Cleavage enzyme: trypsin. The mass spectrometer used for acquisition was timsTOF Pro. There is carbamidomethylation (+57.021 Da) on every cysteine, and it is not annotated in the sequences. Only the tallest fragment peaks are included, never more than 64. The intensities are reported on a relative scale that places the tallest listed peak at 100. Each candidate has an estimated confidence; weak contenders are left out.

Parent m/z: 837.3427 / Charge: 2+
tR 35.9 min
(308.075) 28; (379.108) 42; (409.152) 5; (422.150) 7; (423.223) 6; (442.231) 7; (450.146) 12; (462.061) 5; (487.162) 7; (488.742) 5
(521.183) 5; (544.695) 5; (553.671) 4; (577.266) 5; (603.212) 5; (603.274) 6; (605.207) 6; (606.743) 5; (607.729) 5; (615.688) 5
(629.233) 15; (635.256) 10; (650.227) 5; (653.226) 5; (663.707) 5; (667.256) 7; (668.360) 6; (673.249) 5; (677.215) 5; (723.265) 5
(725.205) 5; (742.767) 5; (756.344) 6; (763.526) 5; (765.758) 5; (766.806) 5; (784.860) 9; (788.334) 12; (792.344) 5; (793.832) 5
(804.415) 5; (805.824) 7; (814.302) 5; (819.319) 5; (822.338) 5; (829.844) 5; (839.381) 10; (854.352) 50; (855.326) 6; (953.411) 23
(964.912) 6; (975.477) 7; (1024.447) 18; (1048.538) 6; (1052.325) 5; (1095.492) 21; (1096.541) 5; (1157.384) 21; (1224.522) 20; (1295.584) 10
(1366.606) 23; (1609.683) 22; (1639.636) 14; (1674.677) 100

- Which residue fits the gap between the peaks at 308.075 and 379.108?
  Spacing 71.033 -> alanine (A), residue mass 71.037.

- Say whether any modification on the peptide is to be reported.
  Yes, it bears oxidation on M1.

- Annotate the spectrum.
  b2 308.08 | b3 379.11 | a4 422.15 | y3 423.22 | b4 450.15 | y5-NH3 635.26 | b6 650.23 | y7 854.35 | y8 953.41 | y9 1024.45 | y10 1095.49 | y11 1224.52 | y12 1295.58 | y13 1366.61

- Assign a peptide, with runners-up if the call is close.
  M[+15.9949]CAAEAAVSDDNFEK
Match probability: 99%

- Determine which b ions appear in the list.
  b2, b3, b4 and b6.